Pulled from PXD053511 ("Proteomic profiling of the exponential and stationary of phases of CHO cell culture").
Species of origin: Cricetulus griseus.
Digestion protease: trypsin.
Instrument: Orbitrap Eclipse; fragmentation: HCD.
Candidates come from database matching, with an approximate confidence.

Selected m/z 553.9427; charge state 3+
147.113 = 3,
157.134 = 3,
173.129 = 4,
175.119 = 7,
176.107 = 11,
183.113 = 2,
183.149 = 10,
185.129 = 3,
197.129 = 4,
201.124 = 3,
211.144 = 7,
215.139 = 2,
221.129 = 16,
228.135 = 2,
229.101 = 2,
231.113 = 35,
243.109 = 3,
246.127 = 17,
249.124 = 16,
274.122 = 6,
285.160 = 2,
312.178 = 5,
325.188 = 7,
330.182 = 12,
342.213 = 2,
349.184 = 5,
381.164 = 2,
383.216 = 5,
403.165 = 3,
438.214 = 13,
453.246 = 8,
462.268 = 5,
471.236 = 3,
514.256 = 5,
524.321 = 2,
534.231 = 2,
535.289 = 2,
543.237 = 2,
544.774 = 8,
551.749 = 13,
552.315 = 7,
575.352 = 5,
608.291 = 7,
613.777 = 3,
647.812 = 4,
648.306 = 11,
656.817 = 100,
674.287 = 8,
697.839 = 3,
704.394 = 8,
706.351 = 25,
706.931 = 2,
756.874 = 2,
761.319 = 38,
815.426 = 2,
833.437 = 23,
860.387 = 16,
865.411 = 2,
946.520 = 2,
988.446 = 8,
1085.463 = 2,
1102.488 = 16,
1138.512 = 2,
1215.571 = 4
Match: FTVPLNQVSC(+57.02)MAHR, probability 0.99
Formula: C71H114N22O20S2 | Mass error: +2.5 ppm | Matched intensity: 78% | Backbone bonds with an ion: 13 of 13 | Protein match: Transmembrane protein (Tmem223, G3II28) | Species: Cricetulus griseus | Neutral mass: 1658.806 Da | Stretches of unproven order: none
Assignments:
173.129	internal TV-CO
175.119	y1
183.113	internal TV-H2O
183.149	internal PL-CO
197.129	internal VP
201.124	internal TV
211.144	internal PL
221.129	a2
228.135	internal LN
231.113	b2-H2O
243.109	internal NQ
249.124	b2
312.178	y2
325.188	internal PLN
330.182	b3-H2O
381.164	y6++
383.216	y3
438.214	y11+++
453.246	internal PLNQ
471.236	y12+++
514.256	y4
543.237	y9-NH3++
551.749	y9++
552.315	internal PLNQV
608.291	y10++
647.812	y11-H2O++
648.306	y11-NH3++
656.817	y11++
674.287	y5
697.839	y12-NH3++
706.351	y12++
756.874	y13++
761.319	y6
860.387	y7
988.446	y8
1085.463	y9-NH3
1102.488	y9
1215.571	y10